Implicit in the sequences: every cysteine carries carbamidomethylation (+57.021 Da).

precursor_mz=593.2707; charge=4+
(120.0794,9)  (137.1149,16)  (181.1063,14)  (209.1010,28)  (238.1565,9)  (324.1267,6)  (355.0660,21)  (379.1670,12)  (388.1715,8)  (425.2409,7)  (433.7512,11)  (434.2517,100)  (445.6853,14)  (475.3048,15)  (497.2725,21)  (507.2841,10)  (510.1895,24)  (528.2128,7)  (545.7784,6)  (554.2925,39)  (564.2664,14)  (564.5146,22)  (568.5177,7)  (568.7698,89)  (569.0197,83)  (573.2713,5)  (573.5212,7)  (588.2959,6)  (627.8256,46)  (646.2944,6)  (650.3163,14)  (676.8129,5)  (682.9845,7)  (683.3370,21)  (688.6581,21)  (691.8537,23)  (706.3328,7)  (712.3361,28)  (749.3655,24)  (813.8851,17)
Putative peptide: HADGEK(+8.01)EDQFNGS(+79.97)PPR(+10.01)PQPR(+10.01), 0.99
PTMs: a heavy SILAC label on K6, phosphorylation on S13, a heavy SILAC label on R16 and a heavy SILAC label on R20 | Share of listed intensity explained: 71% | Organism: Homo sapiens | Neutral mass: 2369.054 Da | Residues the ladder does not order: H1-A2, G4-E5, F10-S13, P14-R16, P17-R20
Ions assigned:
  507.2841 y4
  434.2517 y7(2+)
  676.8129 y11(2+)
  682.9845 y17(3+)
  209.1010 b2
  324.1267 b3
  510.1895 b5
  646.2944 b6
  388.1715 b7(2+)
  445.6853 b8(2+)
  497.2725 y9-H3PO4(2+)
  554.2925 y10-H3PO4(2+)
  627.8256 y11-H3PO4(2+)
  691.8537 y12-H3PO4(2+)
  749.3655 y13-H3PO4(2+)
  813.8851 y14-H3PO4(2+)
  379.1670 b7-H2O(2+)
  181.1063 a2
  568.7698 parent-H3PO4(4+)
  528.2128 internal S(+79.97)PPR(+10.01)
  120.0794 imm(F)
  569.0197 parent-H3PO4(4+)+i

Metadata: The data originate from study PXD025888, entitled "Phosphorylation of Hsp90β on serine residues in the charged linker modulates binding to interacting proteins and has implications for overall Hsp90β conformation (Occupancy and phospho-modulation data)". The analysed material came from Homo sapiens. The instrument used was Orbitrap Fusion.